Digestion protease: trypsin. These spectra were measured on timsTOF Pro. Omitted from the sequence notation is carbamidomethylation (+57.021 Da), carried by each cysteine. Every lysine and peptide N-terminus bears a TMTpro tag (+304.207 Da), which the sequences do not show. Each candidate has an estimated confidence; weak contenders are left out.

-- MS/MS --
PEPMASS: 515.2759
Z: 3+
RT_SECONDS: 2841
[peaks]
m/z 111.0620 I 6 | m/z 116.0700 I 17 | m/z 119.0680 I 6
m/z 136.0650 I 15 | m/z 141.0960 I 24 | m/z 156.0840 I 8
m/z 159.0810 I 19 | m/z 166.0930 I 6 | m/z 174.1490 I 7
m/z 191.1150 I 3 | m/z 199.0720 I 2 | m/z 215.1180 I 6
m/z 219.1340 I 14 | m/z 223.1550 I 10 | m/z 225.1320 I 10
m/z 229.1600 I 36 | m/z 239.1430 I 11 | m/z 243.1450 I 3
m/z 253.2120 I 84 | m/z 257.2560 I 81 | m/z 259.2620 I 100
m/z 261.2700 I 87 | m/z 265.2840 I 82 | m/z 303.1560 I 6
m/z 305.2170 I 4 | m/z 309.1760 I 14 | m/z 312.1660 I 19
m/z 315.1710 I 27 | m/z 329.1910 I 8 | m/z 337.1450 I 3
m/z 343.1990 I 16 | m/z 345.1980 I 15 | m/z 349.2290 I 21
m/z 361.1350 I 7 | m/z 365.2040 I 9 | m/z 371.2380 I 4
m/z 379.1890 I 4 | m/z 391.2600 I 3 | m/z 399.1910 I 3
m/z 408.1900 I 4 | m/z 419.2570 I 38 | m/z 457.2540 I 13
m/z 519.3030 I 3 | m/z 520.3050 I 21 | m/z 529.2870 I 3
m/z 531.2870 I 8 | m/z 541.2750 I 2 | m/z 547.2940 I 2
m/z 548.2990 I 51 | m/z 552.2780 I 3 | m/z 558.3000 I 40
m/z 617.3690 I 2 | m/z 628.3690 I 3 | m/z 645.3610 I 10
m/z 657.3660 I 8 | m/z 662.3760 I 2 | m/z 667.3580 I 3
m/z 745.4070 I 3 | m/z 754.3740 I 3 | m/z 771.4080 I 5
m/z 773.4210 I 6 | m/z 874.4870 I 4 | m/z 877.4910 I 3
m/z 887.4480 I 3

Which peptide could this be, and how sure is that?
NEPQNVTGAPGR
Posterior probability: 99%

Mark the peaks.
[(215.1180, "y2-NH3"), (312.1660, "y3-NH3"), (329.1910, "y3"), (391.2600, "a1"), (419.2570, "b1"), (457.2540, "y5"), (520.3050, "a2"), (541.2750, "y6-NH3"), (548.2990, "b2"), (558.3000, "y6"), (617.3690, "a3"), (645.3610, "b3"), (657.3660, "y7"), (754.3740, "y8-NH3"), (771.4080, "y8"), (773.4210, "b4"), (887.4480, "b5")]

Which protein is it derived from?
small monomeric GTPase (Rab5c, G3HLW5), residues 185 to 196.

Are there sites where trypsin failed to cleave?
No missed cleavages.

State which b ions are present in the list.
b1, b2, b3, b4 and b5.

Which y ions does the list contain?
y3, y5, y6, y7 and y8.